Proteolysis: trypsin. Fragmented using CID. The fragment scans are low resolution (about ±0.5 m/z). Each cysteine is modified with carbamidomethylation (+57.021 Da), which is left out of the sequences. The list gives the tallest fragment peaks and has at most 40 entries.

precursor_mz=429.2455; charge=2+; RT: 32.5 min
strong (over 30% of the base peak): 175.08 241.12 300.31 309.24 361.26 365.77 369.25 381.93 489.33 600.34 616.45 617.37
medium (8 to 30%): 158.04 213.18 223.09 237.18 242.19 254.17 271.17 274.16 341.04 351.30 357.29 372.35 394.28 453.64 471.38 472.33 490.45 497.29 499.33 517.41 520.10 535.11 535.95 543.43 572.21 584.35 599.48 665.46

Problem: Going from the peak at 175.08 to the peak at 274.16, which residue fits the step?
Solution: The difference is 99.08, which corresponds to valine (V), residue mass 99.07.

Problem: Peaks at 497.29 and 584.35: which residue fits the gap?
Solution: The spacing of 87.06 matches serine (S), whose residue mass is 87.03.

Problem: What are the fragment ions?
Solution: 175.08 (y1 +R) | 274.16 (y2 +V) | 361.26 (y3 +S) | 489.33 (y4 +Q) | 617.37 (y5 +Q) | 309.24 (y5^2+) | 365.77 (y6^2+ +I) | 241.12 (b2 +(+27.99)-VI) | 369.25 (b3 +Q) | 497.29 (b4 +Q) | 584.35 (b5 +S) | 223.09 (b2-H2O) | 351.30 (b3-H2O) | 665.46 (b6-H2O) | 213.18 (a2) | 490.45 (y4 M+1)

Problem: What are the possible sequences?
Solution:
1. (+27.99)-VIQQSVR	0.85

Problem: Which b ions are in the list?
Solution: b2, b3, b4 and b5.

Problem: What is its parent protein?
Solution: Rho guanine nucleotide exchange factor 2 (Arhgef2, Q60875, Mus musculus), residues 566 to 572; the same sequence is also encoded elsewhere (other genes: 2).